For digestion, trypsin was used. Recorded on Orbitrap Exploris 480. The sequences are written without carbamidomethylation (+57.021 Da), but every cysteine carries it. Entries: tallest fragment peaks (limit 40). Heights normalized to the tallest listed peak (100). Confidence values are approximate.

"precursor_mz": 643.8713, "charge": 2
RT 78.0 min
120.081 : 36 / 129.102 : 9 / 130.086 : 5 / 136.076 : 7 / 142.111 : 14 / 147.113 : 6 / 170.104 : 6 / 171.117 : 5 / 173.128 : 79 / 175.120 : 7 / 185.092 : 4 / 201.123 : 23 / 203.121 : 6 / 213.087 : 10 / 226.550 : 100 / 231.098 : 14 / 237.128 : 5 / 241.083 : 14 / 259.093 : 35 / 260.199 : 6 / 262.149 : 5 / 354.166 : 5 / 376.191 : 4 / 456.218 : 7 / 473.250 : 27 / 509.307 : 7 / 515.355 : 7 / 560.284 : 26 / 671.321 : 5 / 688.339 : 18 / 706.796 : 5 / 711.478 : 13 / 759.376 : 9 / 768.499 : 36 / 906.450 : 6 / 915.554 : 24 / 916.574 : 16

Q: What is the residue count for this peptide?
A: Residue count: 12.

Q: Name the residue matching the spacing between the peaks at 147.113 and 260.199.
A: gap=113.086; residue=leucine or isoleucine (L/I); residue mass=113.084

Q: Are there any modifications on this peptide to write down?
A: No, nothing to report.

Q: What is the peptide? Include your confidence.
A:
#1 EEIFGPVGVVIK	very strong, 99%

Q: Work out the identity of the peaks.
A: y1 at 147.113, y2 at 260.199, y5 at 515.355, y7 at 711.478, y8 at 768.499, b2 at 259.093, y1-18 at 129.102, y1-17 at 130.086, b2-18 at 241.083, b3-18 at 354.166, a2 at 231.098, immonium F at 120.081

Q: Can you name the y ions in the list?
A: y1, y2, y5, y7 and y8.

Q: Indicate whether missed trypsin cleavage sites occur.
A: Count: 0.

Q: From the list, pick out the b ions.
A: b2.

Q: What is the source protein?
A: Aldehyde dehydrogenase (DAEQUDRAFT_751276, A0A165PPI0, Daedalea quercina), residues 398 to 409; it is shared, with other genes numbering 1.